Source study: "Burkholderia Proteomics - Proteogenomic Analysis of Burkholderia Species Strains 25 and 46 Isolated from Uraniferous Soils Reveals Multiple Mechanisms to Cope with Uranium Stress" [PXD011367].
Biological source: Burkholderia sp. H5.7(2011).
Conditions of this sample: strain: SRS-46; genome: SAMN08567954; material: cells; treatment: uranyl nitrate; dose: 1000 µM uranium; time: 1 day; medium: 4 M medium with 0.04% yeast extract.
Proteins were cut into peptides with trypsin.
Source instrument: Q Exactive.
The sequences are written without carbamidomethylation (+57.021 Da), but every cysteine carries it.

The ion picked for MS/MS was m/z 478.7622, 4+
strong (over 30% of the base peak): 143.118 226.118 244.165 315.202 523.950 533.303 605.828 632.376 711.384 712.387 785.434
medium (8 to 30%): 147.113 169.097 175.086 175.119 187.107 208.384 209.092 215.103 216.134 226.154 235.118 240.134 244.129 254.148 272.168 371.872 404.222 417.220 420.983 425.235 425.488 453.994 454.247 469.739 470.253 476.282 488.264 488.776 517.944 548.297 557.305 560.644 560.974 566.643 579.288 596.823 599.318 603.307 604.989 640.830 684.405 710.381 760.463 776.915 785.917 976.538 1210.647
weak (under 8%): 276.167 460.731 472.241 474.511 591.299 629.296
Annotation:
- 175.119: y1
- 187.107: a2
- 215.103: b2
- 216.134: internal SK
- 226.154: internal KP
- 235.118: internal PH
- 244.129: b5(2+)
- 276.167: y2
- 315.202: a3
- 371.872: y10(3+)
- 404.222: y11(3+)
- 425.235: y16(4+)
- 425.488: y16(4+) 13C
- 453.994: y17(4+)
- 454.247: y17(4+) 13C
- 474.511: precursor-17(4+)
- 476.282: y4
- 488.776: y9(2+)
- 523.950: y15(3+)
- 533.303: y5
- 548.297: y10-18(2+)
- 557.305: y10(2+)
- 566.643: y16(3+)
- 579.288: internal PHTDK
- 596.823: y11-18(2+)
- 604.989: y17(3+)
- 605.828: y11(2+)
- 632.376: y6
- 640.830: b12(2+)
- 760.463: y7
- 776.915: y15-17(2+)
- 976.538: y9
- 1210.647: y11
Proposed peptide: VDKGSSKPHTDKVGSITR (0.99)
Mods: none
Calculated mass: 1911.0174 Da
Precursor mass error: +1.2 ppm
Intensity explained: 51%
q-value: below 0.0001